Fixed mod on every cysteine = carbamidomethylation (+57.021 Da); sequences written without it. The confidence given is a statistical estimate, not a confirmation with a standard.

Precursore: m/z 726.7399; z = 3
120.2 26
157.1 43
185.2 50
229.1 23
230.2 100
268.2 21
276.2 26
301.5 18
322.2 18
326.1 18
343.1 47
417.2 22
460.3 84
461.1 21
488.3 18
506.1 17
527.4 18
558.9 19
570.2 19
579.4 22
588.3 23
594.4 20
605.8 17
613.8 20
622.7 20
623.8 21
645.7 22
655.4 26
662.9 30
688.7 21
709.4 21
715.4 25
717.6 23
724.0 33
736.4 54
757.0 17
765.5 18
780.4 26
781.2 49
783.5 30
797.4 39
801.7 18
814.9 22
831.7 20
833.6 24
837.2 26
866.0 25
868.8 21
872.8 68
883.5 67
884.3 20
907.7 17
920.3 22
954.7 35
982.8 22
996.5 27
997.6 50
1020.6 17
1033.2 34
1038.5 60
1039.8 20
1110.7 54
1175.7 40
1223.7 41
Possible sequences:
1) LASYAILAEAHGALAAQALPAR (99%)
Modified residues: none | Monoisotopic mass: 2177.1957 Da | Bonds covered: 13 of 21 | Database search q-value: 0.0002 | Observed mass: 2177.198 Da | Order not shown by the fragments: S3-Y4, G12-L14, A18-L19, P20-R22
Ions assigned: a_2 or y_1-H2O (157.1) | b_2 (185.2) | y_2-NH3 or y_4 2+ (229.1) | y_3-NH3 (326.1) | y_3 (343.1) | b_4-H2O (417.2) | b_5-H2O (488.3) | b_5 (506.1) | y_5 (527.4) | y_12 2+ (588.3) | y_13 2+ (623.8) | y_6 (655.4) | y_14 2+ (688.7) | y_7-NH3 (709.4) | y_15 2+ (724.0) | y_16 2+ or y_8-NH3 (780.4) | y_8 (797.4) | y_17 2+ (837.2) | y_18 2+ (872.8) | y_20 2+ (997.6) | y_21 2+ (1033.2) | y_11 (1038.5) | y_12 (1175.7)

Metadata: Source organism: Methylorubrum extorquens PA1. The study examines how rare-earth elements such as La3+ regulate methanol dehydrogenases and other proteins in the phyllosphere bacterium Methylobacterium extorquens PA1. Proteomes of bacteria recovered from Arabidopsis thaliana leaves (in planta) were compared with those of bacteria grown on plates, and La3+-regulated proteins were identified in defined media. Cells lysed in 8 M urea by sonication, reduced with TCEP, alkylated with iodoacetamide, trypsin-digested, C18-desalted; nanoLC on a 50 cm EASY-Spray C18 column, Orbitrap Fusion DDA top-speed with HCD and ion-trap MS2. Conditions of this sample: strain: PA1; material: bacterial cells. Proteins were proteolysed with trypsin. Acquired on Orbitrap Fusion with HCD. The fragment scans are low resolution (about ±0.5 m/z).